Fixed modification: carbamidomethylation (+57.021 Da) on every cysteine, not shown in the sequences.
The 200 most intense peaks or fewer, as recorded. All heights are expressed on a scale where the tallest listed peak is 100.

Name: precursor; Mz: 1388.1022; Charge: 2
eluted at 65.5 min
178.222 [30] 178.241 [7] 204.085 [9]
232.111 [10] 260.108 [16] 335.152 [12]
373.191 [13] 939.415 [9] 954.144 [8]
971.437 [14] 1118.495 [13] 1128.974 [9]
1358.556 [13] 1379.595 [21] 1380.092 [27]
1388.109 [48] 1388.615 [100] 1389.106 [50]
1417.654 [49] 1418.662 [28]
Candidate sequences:
#1 CVLFTYGGCQGN(+0.98)GNKFYSEKECR	probable
Mods: deamidation on N12
Chemical formula: C118H175N33O39S3
Calculated mass: 2774.1887 Da
Precursor mass error: +0.4 ppm
Intensity explained: 87%
Labelled peaks: y2+ 335.152, y7+ 971.437, y8+ 1118.495, y11+ 1417.654, y15++ 939.415, b2+ 260.108, b3+ 373.191, b12+ 1358.556, a2+ 232.111, precursor-NH3++ 1379.595, precursor++ 1388.109, precursor-NH3++ isotope 1380.092, precursor++ isotope 1388.615, precursor++ 2nd isotope 1389.106, y11+ isotope 1418.662

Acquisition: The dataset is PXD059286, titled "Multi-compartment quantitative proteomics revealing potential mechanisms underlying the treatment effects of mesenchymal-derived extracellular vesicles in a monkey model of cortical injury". Sample organism: Macaca mulatta. Recorded for this sample: material: depleted plasma; health: cortical injury of primary motor cortex; time: 14 days after injury (before second infusion). Digestion: trypsin. Instrument: Orbitrap Fusion Lumos (fragmentation by HCD).